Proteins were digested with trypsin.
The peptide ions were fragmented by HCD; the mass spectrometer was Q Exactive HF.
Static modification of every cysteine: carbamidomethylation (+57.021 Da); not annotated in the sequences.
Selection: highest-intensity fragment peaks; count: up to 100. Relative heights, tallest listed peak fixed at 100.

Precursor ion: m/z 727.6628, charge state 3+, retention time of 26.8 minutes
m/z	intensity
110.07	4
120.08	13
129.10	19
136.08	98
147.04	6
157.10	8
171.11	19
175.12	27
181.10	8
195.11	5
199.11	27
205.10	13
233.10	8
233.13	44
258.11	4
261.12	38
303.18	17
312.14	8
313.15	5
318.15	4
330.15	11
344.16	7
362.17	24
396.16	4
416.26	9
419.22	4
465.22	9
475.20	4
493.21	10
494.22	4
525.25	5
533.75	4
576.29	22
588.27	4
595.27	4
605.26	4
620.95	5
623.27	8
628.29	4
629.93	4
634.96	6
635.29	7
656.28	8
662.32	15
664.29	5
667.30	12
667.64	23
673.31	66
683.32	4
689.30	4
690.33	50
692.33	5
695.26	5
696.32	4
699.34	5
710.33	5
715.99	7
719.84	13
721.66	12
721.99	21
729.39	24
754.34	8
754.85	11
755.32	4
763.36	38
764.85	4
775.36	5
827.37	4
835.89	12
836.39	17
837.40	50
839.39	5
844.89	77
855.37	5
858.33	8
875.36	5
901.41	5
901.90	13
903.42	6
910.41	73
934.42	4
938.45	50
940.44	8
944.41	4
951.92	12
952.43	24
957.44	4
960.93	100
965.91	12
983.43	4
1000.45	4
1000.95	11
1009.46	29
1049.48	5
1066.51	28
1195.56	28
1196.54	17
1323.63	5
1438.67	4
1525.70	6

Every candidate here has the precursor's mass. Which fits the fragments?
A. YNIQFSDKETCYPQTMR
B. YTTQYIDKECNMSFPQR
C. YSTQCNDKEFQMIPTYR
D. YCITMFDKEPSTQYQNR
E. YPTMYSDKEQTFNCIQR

Option: E; peptide: YPTMYSDKEQTFNCIQR. Matched b and y ion counts: 3 for A, 4 for B, 2 for C, 3 for D and 22 for E.

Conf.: almost certain, 99%
Interpreted peaks: 120.08 [Imm-F] | 136.08 [Imm-Y] | 171.11 [int(PT-CO)] | 175.12 [y1] | 181.10 [int(PT-H2O)] | 199.11 [int(PT)] | 205.10 [int(TM-CO)] | 233.10 [int(TM)] | 233.13 [a2] | 258.11 [int(EQ)] | 261.12 [b2] | 303.18 [y2] | 312.14 [int(PTM-H2O)] | 330.15 [int(PTM)] | 344.16 [b3-H2O] | 362.17 [b3] | 396.16 [int(TMY)] | 416.26 [y3] | 465.22 [a4] | 475.20 [b4-H2O] | 493.21 [b4] | 494.22 [int(YSDK)] | 525.25 [y8-NH3(2+)] | 576.29 [y4] | 662.32 [y10(2+)] | 673.31 [y5-NH3] | 690.33 [y5] | 719.84 [y11(2+)] | 721.66 [precursor-H2O(3+)] | 721.99 [precursor-NH3(3+)] | 754.34 [y12-H2O(2+)] | 754.85 [y12-H2O(2+) isotope] | 763.36 [y12(2+)] | 835.89 [y13-H2O(2+)] | 836.39 [y13-H2O(2+) isotope] | 837.40 [y6] | 844.89 [y13(2+)] | 858.33 [b7] | 901.41 [y14-H2O(2+)] | 910.41 [y14(2+)] | 938.45 [y7] | 951.92 [y15-H2O(2+)] | 952.43 [y15-H2O(2+) isotope] | 960.93 [y15(2+)] | 1000.45 [y16-H2O(2+)] | 1000.95 [y16-NH3(2+)] | 1009.46 [y16(2+)] | 1049.48 [y8-NH3] | 1066.51 [y8] | 1195.56 [y9] | 1438.67 [y11] | 1525.70 [y12]